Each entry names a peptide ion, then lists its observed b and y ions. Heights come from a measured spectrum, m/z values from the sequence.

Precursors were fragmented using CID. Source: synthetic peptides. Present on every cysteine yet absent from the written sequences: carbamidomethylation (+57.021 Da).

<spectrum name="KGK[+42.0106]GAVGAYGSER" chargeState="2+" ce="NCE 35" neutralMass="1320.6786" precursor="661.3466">
<mz>186.124 292.182 304.162 356.229 370.172 391.194 413.251 419.706 437.743 448.215 455.225 466.253 484.288 509.769 568.788 574.291 583.356 597.299 611.278 640.378 682.315 711.415 739.337 838.405 874.478 909.442 931.500 966.464 1018.532 1136.569 1147.574 1193.591</mz>
<intensity>1 1 5 18 2 3 8 2 1 21 11 5 19 2 10 3 38 21 36 12 16 17 100 56 13 20 7 67 3 13 22 68</intensity>
<assignment>"b2" "b6^2" "y2" "b3" "y7^2" "y3" "b4" "y8^2" "b9^2" "y4" "y9^2" "b10^2" "b5" "b11^2" "y11^2" "b12^2" "b6" "y12^2" "y5" "b7" "y6" "b8" "y7" "y8" "b9" "y9" "b10" "y10" "b11" "y11" "b12" "y12"</assignment>
</spectrum>

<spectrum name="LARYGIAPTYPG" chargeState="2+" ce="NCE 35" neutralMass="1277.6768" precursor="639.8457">
<mz>336.155 341.230 472.272 504.293 534.256 547.785 553.803 561.314 583.304 602.330 605.293 674.398 745.436 842.488 938.462 943.536 1094.563 1106.599</mz>
<intensity>7 2 2 4 39 2 70 2 1 17 16 21 53 1 3 12 1 100</intensity>
<assignment>"y3" "b3" "b9^2" "b4" "y5" "y10^2" "b10^2" "b5" "y11^2" "b11^2" "y6" "b6" "b7" "b8" "y9" "b9" "y10" "b10"</assignment>
</spectrum>

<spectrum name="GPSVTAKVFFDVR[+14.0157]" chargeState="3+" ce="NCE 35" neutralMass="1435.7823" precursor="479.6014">
<mz>155.081 189.135 242.114 275.653 288.203 341.182 349.187 370.719 398.721 403.230 442.230 444.253 462.769 498.287 513.267 517.787 548.811 550.298 575.301 598.345 641.362 641.861 690.388 697.367 740.430 796.435 887.499 995.567</mz>
<intensity>9 2 5 4 36 8 11 4 6 12 5 9 6 14 2 3 100 27 21 33 4 97 2 11 6 2 3 3</intensity>
<assignment>"b2" "y1" "b3" "y4^2" "y2" "b4" "y5^2" "b8^2" "y6^2" "y3" "b5" "b9^2" "y7^2" "y8^2" "b6" "b10^2" "y9^2" "y4" "b11^2" "y10^2" "b7" "y11^2" "y12^2" "y5" "b8" "y6" "b9" "y8"</assignment>
</spectrum>

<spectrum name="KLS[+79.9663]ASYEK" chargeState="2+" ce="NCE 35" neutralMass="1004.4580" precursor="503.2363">
<mz>147.113 240.615 242.186 263.629 276.155 382.647 409.185 430.184 439.219 480.222 526.251 567.254 597.288 730.317 764.286 859.360 877.370</mz>
<intensity>12 8 71 4 18 21 31 4 39 17 44 12 97 16 100 68 48</intensity>
<assignment>"y1" "b4^2" "b2" "y4^2" "y2" "y6^2" "b3" "b7^2" "y3" "b4" "y4" "b5" "y5" "b6" "y6" "b7" "y7"</assignment>
</spectrum>

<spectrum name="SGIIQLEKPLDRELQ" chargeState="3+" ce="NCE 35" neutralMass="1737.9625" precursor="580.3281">
<mz>258.145 371.229 435.738 483.785 499.287 545.304 564.306 612.372 620.848 660.331 675.891 684.878 740.412 741.414 773.415 796.954 797.962 869.509 870.468</mz>
<intensity>5 14 27 3 19 5 19 16 32 8 32 100 8 30 3 59 11 5 22</intensity>
<assignment>"b3" "b4" "y7^2" "b9^2" "b5" "y4" "y9^2" "b6" "y10^2" "y5" "b12^2" "y11^2" "b13^2" "b7" "y6" "b14^2" "y13^2" "b8" "y7"</assignment>
</spectrum>

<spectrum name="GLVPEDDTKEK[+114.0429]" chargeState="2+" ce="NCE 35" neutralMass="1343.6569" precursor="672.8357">
<mz>261.156 270.181 538.249 587.783 619.341 849.395 1075.490 1084.516</mz>
<intensity>1 3 100 9 2 2 20 1</intensity>
<assignment>"y1" "b3" "y8^2" "y9^2" "y4" "y6" "y8" "b10"</assignment>
</spectrum>

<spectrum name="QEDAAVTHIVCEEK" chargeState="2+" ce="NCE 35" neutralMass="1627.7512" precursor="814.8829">
<mz>258.108 276.155 373.135 426.696 444.173 508.247 515.210 557.782 565.229 593.300 614.278 628.819 664.297 677.309 686.332 715.326 741.830 750.854 777.381 852.385 914.440 965.469 1015.488 1064.537 1114.556 1185.593 1224.568 1256.630 1353.610 1371.657 1482.653</mz>
<intensity>5 8 5 20 2 2 5 5 30 8 8 35 30 2 30 2 5 18 25 5 45 12 100 15 43 18 2 15 12 12 5</intensity>
<assignment>"b2" "y2" "b3" "b8^2" "b4" "y8^2" "b5" "y9^2" "y4" "y10^2" "b6" "y11^2" "y5" "b12^2" "y12^2" "b7" "b13^2" "y13^2" "y6" "b8" "y7" "b9" "y8" "b10" "y9" "y10" "b11" "y11" "b12" "y12" "b13"</assignment>
</spectrum>

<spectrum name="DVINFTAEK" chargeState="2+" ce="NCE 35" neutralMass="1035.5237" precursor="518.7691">
<mz>215.103 276.155 328.187 347.193 411.721 442.230 448.240 461.256 589.298 595.309 690.346 709.352 761.383 822.436 890.425</mz>
<intensity>34 2 15 6 24 6 10 1 6 15 5 53 1 100 5</intensity>
<assignment>"b2" "y2" "b3" "y3" "y7^2" "b4" "y4" "y8^2" "b5" "y5" "b6" "y6" "b7" "y7" "b8"</assignment>
</spectrum>

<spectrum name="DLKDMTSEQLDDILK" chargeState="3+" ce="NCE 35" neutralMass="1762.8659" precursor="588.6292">
<mz>229.118 260.197 352.668 357.213 358.713 373.281 422.742 460.705 472.240 487.264 488.308 524.734 530.780 581.304 603.281 638.790 646.824 696.303 704.328 716.419 752.845 768.385 791.360 809.387 844.477 920.403 973.520 1048.462 1060.552</mz>
<intensity>8 9 5 8 6 6 33 20 3 14 13 51 18 6 100 6 3 11 30 84 33 35 22 82 49 21 4 11 2</intensity>
<assignment>"b2" "y2" "b6^2" "b3" "y6^2" "y3" "y7^2" "b8^2" "b4" "y8^2" "y4" "b9^2" "y9^2" "y10^2" "b5" "b11^2" "y11^2" "b12^2" "b6" "y6" "b13^2" "y13^2" "b7" "b14^2" "y7" "b8" "y8" "b9" "y9"</assignment>
</spectrum>

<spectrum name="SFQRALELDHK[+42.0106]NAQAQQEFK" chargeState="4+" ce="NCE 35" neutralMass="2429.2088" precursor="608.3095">
<mz>235.108 260.137 276.145 294.181 295.656 340.174 352.198 375.693 411.879 416.719 423.224 439.722 456.574 457.565 473.261 475.241 494.588 518.267 530.775 532.262 533.602 551.282 560.953 576.616 584.632 590.305 599.304 627.318 637.990 670.005 679.341 684.357 690.024 703.389 713.019 732.710 741.378 743.358 750.378 762.042 776.897 781.733 799.900 832.431 840.926 864.421 876.445 878.437 920.963 940.474 949.474 1004.503 1060.542 1069.025</mz>
<intensity>3 1 2 7 1 4 4 8 1 8 7 10 2 1 5 8 28 100 1 2 4 28 73 3 65 13 24 6 1 13 37 5 1 3 25 32 51 4 73 18 80 3 9 22 55 9 17 14 1 7 1 1 2 5</intensity>
<assignment>"b2" "b4^2" "y4^2" "y2" "b5^2" "y5^2" "b6^2" "y6^2" "y10^3" "b7^2" "y3" "y7^2" "b11^3" "y11^3" "b8^2" "y8^2" "b12^3" "b13^3" "b9^2" "y9^2" "y13^3" "y4" "b14^3" "y14^3" "b15^3" "b5" "b10^2" "b16^3" "y16^3" "b17^3" "y5" "b11^2" "y17^3" "b6" "b18^3" "y18^3" "b12^2" "y12^2" "y6" "b19^3" "b13^2" "y19^3" "y13^2" "b7" "b14^2" "y14^2" "b15^2" "y7" "y15^2" "b16^2" "y8" "b17^2" "b9" "b18^2"</assignment>
</spectrum>

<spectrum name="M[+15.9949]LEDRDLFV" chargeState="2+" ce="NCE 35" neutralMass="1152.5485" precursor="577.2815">
<mz>261.127 265.155 390.169 445.208 447.222 493.266 503.764 505.196 518.742 649.367 661.297 764.394 776.324 889.408 893.436 1006.520 1036.477</mz>
<intensity>3 18 2 12 2 1 3 32 100 3 1 4 3 44 9 2 7</intensity>
<assignment>"b2" "y2" "b3" "b7^2" "y7^2" "y4" "y8^2" "b4" "b8^2" "y5" "b5" "y6" "b6" "b7" "y7" "y8" "b8"</assignment>
</spectrum>

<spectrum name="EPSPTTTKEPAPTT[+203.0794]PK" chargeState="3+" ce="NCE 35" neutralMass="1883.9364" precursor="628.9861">
<mz>227.103 244.166 373.700 457.745 522.266 534.764 548.293 570.283 586.314 618.809 636.838 649.340 687.362 737.885 746.393 786.412 817.430 821.396 829.928 842.425 914.483 971.468</mz>
<intensity>1 1 58 57 2 1 10 2 6 2 3 2 10 2 100 9 7 2 4 7 23 2</intensity>
<assignment>"b2" "y2" "y5^2" "y7^2" "y8^2" "b10^2" "y3" "b11^2" "y9^2" "b12^2" "y10^2" "y4" "y11^2" "y12^2" "y5" "y13^2" "y6" "b14^2" "y14^2" "b8" "y7" "b9"</assignment>
</spectrum>

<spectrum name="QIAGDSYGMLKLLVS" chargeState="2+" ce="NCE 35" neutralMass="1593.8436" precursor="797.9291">
<mz>242.150 313.187 430.767 431.286 485.235 555.815 559.381 572.267 582.790 639.332 672.465 695.874 735.331 745.408 860.527 923.393 1023.591 1036.477 1110.623 1164.572 1225.650 1277.656 1282.671 1353.708 1390.740</mz>
<intensity>2 3 1 2 4 4 12 2 4 27 10 34 7 100 12 15 5 31 10 8 1 8 5 13 11</intensity>
<assignment>"b2" "b3" "y8^2" "y4" "b5" "y10^2" "y5" "b6" "b11^2" "b12^2" "y6" "b13^2" "b7" "b14^2" "y8" "b9" "y9" "b10" "y10" "b11" "y11" "b12" "y12" "y13" "b13"</assignment>
</spectrum>

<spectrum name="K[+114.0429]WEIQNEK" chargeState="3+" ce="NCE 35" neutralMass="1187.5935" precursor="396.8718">
<mz>147.113 195.603 215.116 259.632 276.155 279.637 316.174 336.179 380.695 390.198 429.224 457.230 473.735 518.257 521.751 558.267 631.341 671.351 760.384</mz>
<intensity>5 2 31 20 5 26 47 24 31 53 42 4 3 100 11 58 58 13 10</intensity>
<assignment>"y1" "y3^2" "b2^2" "y4^2" "y2" "b3^2" "y5^2" "b4^2" "y6^2" "y3" "b2" "b6^2" "y7^2" "y4" "b7^2" "b3" "y5" "b4" "y6"</assignment>
</spectrum>